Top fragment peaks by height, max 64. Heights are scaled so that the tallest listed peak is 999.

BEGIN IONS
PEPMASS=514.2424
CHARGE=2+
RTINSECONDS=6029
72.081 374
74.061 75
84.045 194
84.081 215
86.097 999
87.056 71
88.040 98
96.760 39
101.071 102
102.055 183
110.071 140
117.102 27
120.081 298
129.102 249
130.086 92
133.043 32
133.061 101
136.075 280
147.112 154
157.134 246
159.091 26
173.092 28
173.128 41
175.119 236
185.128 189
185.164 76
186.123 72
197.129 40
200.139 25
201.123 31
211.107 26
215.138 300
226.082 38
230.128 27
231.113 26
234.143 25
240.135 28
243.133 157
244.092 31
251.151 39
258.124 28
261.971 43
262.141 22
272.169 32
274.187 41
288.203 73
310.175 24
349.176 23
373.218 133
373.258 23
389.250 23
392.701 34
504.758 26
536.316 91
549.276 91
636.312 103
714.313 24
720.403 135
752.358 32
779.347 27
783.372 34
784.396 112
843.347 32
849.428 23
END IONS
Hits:
* ALEFAM[Oxidation]SDK (98%)
Formula: C44H70N10O16S
Calculated mass: 1026.4692 Da
Precursor mass error: +1.0 ppm
Intensity explained: 45%
Bonds covered: 5 of 8
Neutral mass: 1026.470 Da
Stretches of unproven order: A1-L2, F4-M6
Annotated peaks: immonium E-H2O 84.045, immonium K-NH3 84.081, immonium L/I 86.097, immonium D 88.040, immonium E 102.055, immonium F 120.081, y1-H2O 129.102, y1-NH3 130.086, y1 147.112, a2 157.134, b2 185.128, y2 262.141, y3 349.176, y6 714.313, y7 843.347

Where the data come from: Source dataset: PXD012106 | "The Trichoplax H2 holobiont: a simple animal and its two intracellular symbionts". The sample originates from Trichoplax sp. H2. Recorded for this sample: material: whole animals. The proteins were cleaved with trypsin. Acquisition details: instrument Q Exactive, fragmentation HCD.